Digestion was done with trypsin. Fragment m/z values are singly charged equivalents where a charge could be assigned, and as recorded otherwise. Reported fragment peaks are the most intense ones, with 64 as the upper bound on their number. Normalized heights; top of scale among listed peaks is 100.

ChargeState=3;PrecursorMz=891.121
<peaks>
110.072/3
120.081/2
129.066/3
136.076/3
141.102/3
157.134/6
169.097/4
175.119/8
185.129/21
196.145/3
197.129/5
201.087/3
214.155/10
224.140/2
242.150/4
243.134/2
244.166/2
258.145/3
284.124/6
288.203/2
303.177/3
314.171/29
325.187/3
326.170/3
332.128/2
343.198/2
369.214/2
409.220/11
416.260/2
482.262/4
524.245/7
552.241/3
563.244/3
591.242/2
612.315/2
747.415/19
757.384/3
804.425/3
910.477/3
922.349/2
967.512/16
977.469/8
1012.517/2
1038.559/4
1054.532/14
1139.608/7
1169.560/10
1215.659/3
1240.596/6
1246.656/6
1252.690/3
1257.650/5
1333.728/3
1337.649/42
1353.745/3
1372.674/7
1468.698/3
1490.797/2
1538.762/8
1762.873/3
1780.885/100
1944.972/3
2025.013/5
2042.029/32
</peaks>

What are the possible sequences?
QITVGMPPNNEHTITAPLPENELR (confidence 99%)

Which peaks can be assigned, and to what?
Imm-H at 110.07, y1 at 175.12, a2 at 214.16, b2-H2O at 224.14, b2 at 242.15, int(TVG) at 258.15, y2 at 288.20, b3-H2O at 325.19, b3-NH3 at 326.17, b3 at 343.20, b5-NH3 at 482.26, int(PPNNE) at 552.24, b6-H2O at 612.32, y6 at 757.38, y18-H2O²⁺ at 1012.52, y9 at 1038.56, y10 at 1139.61, y11 at 1252.69, y12 at 1353.75, y13 at 1490.80, y17 at 1944.97, y18-NH3 at 2025.01, y18 at 2042.03